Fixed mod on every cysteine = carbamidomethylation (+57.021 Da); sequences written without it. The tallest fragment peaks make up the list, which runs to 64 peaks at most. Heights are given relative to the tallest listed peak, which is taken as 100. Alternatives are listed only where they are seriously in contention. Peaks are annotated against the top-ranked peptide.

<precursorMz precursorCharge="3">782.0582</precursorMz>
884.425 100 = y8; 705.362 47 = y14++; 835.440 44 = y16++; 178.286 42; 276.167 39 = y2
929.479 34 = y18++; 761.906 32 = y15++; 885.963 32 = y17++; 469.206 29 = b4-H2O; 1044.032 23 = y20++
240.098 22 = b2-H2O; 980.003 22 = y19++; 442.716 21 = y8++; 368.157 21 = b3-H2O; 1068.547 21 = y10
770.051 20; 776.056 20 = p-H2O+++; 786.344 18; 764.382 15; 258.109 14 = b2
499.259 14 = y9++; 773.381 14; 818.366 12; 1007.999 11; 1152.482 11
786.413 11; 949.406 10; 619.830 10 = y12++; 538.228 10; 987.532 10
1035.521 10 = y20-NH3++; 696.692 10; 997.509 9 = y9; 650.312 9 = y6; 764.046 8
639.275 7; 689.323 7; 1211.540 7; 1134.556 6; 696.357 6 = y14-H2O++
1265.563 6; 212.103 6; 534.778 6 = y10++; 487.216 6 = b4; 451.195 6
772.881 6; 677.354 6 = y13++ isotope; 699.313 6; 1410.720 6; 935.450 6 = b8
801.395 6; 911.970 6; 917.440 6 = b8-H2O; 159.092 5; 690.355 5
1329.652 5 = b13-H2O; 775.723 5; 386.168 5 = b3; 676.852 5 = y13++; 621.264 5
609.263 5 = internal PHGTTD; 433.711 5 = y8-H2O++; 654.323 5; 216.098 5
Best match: EQQTSTFLGNGIAIPHGTTDTR - 99%
Calculated mass: 2343.1455 Da; Mass error: +3.1 ppm; Share of listed intensity explained: 68%; Cleavages seen: 14 of 21; Species: Escherichia coli; Neutral mass: 2343.153 Da

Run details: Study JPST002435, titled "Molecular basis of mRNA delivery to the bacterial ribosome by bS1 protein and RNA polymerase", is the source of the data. organism=Escherichia coli. Sample conditions: fraction: peptide SEC fraction 10. The digestion used trypsin. The measurements used Orbitrap Fusion Lumos as the mass spectrometer and HCD for fragmentation.